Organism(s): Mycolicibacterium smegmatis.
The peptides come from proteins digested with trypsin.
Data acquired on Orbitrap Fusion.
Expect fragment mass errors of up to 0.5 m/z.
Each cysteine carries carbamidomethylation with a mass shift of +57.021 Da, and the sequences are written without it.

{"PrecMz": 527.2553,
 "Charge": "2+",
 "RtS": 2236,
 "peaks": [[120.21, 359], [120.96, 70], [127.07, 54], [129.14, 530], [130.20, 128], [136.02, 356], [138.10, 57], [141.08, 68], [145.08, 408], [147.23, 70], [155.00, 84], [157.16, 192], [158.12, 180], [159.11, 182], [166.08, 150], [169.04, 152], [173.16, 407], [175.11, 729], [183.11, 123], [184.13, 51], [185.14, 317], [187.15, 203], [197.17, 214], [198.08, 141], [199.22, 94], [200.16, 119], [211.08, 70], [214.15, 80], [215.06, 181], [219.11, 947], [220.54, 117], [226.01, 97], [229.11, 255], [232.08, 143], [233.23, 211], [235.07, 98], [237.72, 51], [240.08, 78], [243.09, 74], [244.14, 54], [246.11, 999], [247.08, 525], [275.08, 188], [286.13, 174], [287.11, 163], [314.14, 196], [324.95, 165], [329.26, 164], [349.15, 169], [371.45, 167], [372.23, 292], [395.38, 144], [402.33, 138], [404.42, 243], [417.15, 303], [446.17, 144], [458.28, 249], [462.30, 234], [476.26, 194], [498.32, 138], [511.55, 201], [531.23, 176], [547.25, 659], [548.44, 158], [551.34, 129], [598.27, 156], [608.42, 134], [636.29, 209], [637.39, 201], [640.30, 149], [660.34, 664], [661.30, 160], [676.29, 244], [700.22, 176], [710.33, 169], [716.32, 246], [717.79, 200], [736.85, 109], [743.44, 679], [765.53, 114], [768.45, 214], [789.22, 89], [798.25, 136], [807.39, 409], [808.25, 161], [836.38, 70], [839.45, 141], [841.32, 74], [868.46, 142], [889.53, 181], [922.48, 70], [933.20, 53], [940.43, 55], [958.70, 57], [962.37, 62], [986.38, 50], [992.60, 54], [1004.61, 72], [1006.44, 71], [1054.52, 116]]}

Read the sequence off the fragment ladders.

The precursor m/z of 527.2553 at charge 2+ translates to a neutral mass of 1052.496 Da.

y series | from C-terminus | start H2O + H+ (19.018):
y1 175.11: +156.09 = R
y2 246.11: +71.00 = A
y4 476.26: +230.15 = maybe D + D, or E + T, or M + V; order not shown
y5 547.25: +70.99 = A
y6 660.34: +113.09 = L/I
y7 807.39: +147.05 = perhaps F, or M(+15.99)
Gap between the last y ion and the whole peptide (MH+): 246.11 = maybe D + M, or F + V, or M(+15.99) + V; order not shown

These steps get as far as <gap 246.11><gap 147.05>LA<gap 230.15>AR, leaving the gaps open. Any L could be I.

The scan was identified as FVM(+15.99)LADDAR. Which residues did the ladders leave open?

246.11 Da is FV, whose residues add up to 246.137.
147.05 Da is M(+15.99), whose residues add up to 147.035.
230.15 Da is DD, whose residues add up to 230.054.
Calculated mass 1052.496 Da; observed 1052.496 Da.

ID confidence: high
Ion assignments: y1 = 175.11 | y2 = 246.11 | y4 = 476.26 | y5 = 547.25 | y6 = 660.34 | y7 = 807.39 | y7^2 = 404.42 | a2 = 219.11 | b2-H2O or y2-NH3 = 229.11 | y5+i = 548.44 | y6+i = 661.30 | y7+i = 808.25